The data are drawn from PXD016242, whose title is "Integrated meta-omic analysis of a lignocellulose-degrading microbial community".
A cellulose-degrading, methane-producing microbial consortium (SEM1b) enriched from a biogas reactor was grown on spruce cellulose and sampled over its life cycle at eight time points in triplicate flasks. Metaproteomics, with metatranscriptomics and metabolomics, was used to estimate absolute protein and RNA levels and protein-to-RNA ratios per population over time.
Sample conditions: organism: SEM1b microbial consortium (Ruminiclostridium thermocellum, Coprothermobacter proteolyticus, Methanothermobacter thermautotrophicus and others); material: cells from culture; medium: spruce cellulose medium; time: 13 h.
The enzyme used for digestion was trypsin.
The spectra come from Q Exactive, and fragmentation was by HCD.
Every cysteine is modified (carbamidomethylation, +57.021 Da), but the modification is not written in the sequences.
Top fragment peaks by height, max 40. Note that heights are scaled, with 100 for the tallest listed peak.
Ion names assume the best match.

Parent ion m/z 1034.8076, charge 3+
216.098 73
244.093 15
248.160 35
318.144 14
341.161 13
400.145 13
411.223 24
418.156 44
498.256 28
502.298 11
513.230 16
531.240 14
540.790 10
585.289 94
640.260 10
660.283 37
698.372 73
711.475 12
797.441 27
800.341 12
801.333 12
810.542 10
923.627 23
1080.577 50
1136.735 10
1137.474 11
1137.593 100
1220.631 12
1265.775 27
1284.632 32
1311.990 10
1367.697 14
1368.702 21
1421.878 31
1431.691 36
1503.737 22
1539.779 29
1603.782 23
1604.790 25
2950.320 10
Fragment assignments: 248.160: y2 | 411.223: y3 | 498.256: y4 | 585.289: y5 | 698.372: y6 | 797.441: y7 | 1080.577: y9 | 540.790: y9++ | 1137.593: y10 | 1284.632: y11 | 1431.691: y12 | 1603.782: y14 | 216.098: b2 | 418.156: b4 | 531.240: b5 | 660.283: b6 | 1137.474: b11 | 1220.631: y11-CH4SO | 1367.697: y12-CH4SO | 1539.779: y14-CH4SO | 400.145: b4-H2O | 513.230: b5-H2O | 800.341: b8-H2O | 801.333: b8-NH3 | 244.093: internal-DGA | 341.161: internal-GPW | 1368.702: y12-CH4SO 13C | 1604.790: y14 13C
Call: NTSDIESAFGDGAYATAFM[Oxidation]GPWVISSYTK, confident
PTMs: oxidation on M19 | Calculated mass: 3101.3964 Da | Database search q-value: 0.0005 | Species: Acetivibrio thermocellus | Measured neutral mass: 3101.401 Da